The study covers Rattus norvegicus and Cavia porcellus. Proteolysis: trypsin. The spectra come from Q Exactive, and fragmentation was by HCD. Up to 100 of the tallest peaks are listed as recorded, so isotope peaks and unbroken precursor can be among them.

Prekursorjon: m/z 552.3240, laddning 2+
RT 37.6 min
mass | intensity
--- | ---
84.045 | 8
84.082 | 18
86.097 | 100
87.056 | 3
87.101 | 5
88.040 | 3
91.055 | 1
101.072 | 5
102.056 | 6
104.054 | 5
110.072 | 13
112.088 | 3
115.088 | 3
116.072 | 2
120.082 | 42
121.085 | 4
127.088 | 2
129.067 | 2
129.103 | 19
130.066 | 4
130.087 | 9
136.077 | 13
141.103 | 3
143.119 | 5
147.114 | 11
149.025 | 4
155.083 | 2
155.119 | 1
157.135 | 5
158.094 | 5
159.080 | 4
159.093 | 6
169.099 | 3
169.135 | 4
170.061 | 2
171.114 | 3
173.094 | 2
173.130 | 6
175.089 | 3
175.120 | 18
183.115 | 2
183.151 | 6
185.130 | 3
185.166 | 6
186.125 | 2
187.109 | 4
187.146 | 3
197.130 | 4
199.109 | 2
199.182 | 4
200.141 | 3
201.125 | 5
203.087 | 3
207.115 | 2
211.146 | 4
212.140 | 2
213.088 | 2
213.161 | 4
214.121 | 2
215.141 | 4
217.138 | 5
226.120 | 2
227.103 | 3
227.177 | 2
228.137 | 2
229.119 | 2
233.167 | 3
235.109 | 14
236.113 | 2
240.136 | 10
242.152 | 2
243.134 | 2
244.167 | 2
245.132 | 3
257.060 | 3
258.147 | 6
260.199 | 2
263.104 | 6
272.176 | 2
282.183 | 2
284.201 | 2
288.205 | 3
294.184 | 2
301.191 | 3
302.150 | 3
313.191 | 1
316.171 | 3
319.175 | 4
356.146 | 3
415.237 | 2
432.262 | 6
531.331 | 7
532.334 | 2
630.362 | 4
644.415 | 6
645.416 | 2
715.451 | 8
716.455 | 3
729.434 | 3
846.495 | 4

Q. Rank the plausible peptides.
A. {"GSIMALVIGSR": "near certain"}

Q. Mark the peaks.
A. 175.120 y1, 319.175 y3, 432.262 y4, 531.331 y5, 644.415 y6, 715.451 y7, 846.495 y8, 258.147 b3, 158.094 y1-NH3, 302.150 y3-NH3, 415.237 y4-NH3, 240.136 b3-H2O, 284.201 int(ALV), 316.171 int(IMA), 86.097 imm L/I, 104.054 imm M, 112.088 imm R-NH3, 87.101 imm L/I isotope, 532.334 y5 isotope, 645.416 y6 isotope, 716.455 y7 isotope

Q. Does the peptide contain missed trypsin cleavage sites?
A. There are none.

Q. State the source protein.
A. Collagen alpha-3(VI) chain (Col6a3, A0A8I6AHL9, Rattus norvegicus), residues 575 to 585; number of other genes with the same peptide: 1.